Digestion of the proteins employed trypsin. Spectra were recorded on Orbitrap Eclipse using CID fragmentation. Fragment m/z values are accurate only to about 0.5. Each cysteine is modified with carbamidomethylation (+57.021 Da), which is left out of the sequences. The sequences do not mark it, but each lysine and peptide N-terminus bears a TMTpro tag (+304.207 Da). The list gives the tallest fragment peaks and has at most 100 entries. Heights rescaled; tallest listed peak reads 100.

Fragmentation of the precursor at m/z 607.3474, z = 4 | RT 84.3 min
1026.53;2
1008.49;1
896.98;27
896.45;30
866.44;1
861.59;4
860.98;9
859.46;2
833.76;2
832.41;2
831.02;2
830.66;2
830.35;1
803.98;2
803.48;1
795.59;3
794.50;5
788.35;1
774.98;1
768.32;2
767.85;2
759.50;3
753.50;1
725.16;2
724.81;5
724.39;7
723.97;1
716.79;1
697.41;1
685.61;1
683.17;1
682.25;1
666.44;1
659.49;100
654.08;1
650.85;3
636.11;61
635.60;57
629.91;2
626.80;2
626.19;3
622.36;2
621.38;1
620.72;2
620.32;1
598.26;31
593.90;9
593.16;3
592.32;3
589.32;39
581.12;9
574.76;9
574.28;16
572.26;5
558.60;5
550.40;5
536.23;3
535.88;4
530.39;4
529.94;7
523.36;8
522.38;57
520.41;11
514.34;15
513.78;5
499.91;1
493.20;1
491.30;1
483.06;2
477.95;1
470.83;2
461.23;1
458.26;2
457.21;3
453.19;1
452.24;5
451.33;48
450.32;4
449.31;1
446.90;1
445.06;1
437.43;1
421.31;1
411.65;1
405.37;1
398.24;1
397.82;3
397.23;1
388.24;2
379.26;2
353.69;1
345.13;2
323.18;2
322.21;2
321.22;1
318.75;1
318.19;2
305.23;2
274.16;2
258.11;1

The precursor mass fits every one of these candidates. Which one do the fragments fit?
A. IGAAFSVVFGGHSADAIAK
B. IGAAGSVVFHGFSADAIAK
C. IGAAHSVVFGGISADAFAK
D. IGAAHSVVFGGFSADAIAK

D, that is, IGAAHSVVFGGFSADAIAK.

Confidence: 99%
Explained peaks: 522.38: y(2); 635.60: y(3); 451.33: y(1); 896.45: b(16)^2+; 520.41: b(8)^2+; 860.98: b(15)^2+; 593.90: b(9)^2+; 523.36: y(2) iso1; 724.39: b(12)^2+; 452.24: y(1) iso1; 592.32: y(9)^2+; 650.85: b(11)^2+; 470.83: b(7)^2+